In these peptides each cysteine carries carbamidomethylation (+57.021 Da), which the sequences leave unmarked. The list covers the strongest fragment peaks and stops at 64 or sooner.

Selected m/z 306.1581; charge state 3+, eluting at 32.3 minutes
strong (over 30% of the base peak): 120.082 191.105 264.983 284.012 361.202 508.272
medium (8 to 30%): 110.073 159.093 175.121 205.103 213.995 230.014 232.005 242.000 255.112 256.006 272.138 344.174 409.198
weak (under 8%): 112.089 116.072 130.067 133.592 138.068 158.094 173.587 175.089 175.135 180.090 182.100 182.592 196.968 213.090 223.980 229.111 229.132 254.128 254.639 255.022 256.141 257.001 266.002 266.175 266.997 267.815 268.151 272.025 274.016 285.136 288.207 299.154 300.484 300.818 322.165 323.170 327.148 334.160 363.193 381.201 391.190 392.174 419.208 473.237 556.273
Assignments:
y1 +R	175.121
y2 +W	361.202
y3 +F	508.272
y3(2+)	254.639
y4(2+) +H	323.170
y5(3+) +R	267.815
b2 +DR	272.138
b3 +H	409.198
b3(2+)	205.103
b4 +F	556.273
y1-NH3	158.094
y2-NH3	344.174
b2-H2O	254.128
b2-NH3	255.112
b3-H2O	391.190
b3-NH3	392.174
a3	381.201
precursor-NH3(3+)	300.484
int(HF)	285.136
int(FW)	334.160
Imm-H	110.073
Imm-R-NH3	112.089
Imm-F	120.082
Imm-W	159.093
Leading candidate: DRHFWR 0.75 / other 0.25
Measured neutral mass: 915.452 Da

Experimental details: Sample origin: Homo sapiens. The protease used was trypsin. The method of fragmentation was HCD.